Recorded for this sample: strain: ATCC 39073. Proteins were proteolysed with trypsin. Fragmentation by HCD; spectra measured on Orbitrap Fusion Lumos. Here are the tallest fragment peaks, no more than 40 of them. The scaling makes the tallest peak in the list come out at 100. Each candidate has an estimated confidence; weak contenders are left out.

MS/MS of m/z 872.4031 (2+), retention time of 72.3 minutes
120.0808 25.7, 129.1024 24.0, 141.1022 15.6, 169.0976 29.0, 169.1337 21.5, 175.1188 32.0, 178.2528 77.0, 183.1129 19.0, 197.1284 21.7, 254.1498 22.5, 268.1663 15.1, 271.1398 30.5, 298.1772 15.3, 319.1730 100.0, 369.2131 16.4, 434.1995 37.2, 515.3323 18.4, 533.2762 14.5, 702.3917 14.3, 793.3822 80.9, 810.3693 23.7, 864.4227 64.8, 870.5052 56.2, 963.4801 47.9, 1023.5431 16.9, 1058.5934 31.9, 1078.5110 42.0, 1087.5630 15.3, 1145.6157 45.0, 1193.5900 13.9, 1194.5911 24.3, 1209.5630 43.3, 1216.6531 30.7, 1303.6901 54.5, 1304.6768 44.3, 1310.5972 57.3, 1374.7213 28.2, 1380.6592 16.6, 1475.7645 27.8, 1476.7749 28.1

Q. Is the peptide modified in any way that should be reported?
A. Negative.

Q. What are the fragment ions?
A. 129.1024 (a2+), 141.1022 (internal-AP-CO), 169.0976 (internal-AP), 175.1188 (y1+), 268.1663 (internal-VAP), 271.1398 (b3+), 319.1730 (y3+), 434.1995 (b4+), 533.2762 (y5+), 793.3822 (y7+), 864.4227 (y8+), 963.4801 (y9+), 1078.5110 (y10+), 1209.5630 (y11+), 1310.5972 (b12+)

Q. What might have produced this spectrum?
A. GVNYTMDVAPYVDSGR - confident

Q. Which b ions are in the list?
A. b3, b4 and b12.